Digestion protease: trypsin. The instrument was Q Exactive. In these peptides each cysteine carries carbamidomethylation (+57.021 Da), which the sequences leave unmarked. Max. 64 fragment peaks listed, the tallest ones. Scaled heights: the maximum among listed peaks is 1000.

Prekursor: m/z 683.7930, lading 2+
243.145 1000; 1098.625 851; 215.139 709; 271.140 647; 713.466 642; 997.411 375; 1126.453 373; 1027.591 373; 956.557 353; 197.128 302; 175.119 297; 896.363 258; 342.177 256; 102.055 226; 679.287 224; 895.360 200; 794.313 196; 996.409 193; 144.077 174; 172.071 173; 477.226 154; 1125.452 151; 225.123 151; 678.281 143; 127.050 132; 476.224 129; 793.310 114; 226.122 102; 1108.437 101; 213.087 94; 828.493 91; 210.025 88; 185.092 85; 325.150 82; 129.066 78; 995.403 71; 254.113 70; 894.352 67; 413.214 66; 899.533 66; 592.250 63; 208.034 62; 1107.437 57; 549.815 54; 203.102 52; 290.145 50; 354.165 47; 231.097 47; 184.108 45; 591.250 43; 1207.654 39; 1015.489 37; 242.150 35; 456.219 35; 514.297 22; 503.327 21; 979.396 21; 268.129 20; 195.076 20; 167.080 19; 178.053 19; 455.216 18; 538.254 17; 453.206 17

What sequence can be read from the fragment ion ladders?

The precursor ion at m/z 683.7930 carries charge 2+, so its neutral mass is 1365.571 Da.

y ladder (C-terminus first), start = water + proton (19.018):
y1 175.119: +156.101 = R
y2 290.145: +115.026 = D
y3 476.224: +186.079 = W
y4 591.250: +115.026 = D
y5 678.281: +87.031 = S
y6 793.310: +115.029 = D
y7 894.352: +101.042 = T
y8 995.403: +101.051 = T
From the final y ion to the full peptide (MH+): 371.18 = a gap, not read here

That gives {371.18}TTDSDWDR; these steps do not settle the rest.

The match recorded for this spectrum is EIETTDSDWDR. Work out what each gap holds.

- EIE: calculated 371.169, observed 371.18
Total: 1365.568 Da calculated, 1365.571 Da from the precursor.

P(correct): 0.99
Peak assignments: 175.119 is y1 +R, 290.145 is y2 +D, 476.224 is y3 +W, 591.250 is y4 +D, 678.281 is y5 +S, 793.310 is y6 +D, 894.352 is y7 +T, 995.403 is y8 +T, 225.123 is b2-H2O, 354.165 is b3-H2O, 455.216 is b4-H2O, 102.055 is a1, 215.139 is a2